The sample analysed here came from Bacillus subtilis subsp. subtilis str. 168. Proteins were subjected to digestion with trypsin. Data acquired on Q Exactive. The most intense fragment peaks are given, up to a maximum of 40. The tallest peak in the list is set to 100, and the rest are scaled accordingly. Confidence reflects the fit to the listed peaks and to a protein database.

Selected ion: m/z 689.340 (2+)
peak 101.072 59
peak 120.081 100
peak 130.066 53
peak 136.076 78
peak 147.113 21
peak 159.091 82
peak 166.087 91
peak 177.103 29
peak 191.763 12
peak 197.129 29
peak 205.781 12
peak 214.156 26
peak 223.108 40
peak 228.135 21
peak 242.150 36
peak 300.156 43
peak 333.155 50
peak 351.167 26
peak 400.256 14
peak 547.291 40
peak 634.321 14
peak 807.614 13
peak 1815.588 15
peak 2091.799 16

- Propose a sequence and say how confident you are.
  ALDMLEASPVQGF, probability 0.99

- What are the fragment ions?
  166.087 y1 | 223.108 y2 | 351.167 y3 | 547.291 y5 | 634.321 y6 | 300.156 b3 | 333.155 y3-H2O | 101.072 immonium Q | 120.081 immonium F

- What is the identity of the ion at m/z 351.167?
  The peak at m/z 351.167 is the ion y3, which here means the last 3 residues (QGF), charge 1+.

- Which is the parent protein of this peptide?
  Malate dehydrogenase (mdh, P49814), residues 48 to 60.

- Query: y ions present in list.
  y1, y2, y3, y5 and y6.